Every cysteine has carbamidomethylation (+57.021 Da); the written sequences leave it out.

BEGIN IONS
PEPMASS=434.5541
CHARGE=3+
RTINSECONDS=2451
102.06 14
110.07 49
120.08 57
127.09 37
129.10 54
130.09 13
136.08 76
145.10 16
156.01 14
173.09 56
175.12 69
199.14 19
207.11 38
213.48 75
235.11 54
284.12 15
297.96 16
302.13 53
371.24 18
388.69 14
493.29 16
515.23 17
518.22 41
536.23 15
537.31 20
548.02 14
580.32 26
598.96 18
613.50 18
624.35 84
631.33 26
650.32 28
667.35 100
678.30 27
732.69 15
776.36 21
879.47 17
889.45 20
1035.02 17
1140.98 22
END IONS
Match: TEAYAVSSFK(carb)R (confidence 90%)
Chemical formula: C57H88N16O19
Error: -0.5 ppm
Share of listed intensity explained: 37%
Bonds covered: 6 of 10
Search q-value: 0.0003
From protein: Titin (Ttn, A2ASS6)
Protein positions: 34280-34290
Taxon: Mus musculus
Measured neutral mass: 1300.640 Da
Peaks accounted for:
ion	m/z
y(1)	175.12
y(3)	493.29
y(4)	580.32
y(5)	667.35
b(3)	302.13
b(5)	536.23
b(3)-H2O	284.12
b(5)-H2O	518.22
imm(E)	102.06
imm(F)	120.08
imm(Y)	136.08

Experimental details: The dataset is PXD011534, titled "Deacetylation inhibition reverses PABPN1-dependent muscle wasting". Material from Mus musculus was analysed. Conditions of this sample: genotype: PABPN1 knockdown (shRNA); extract: acetyl-lysine peptide enrichment. The proteins had been digested by trypsin. Instrument | Q Exactive.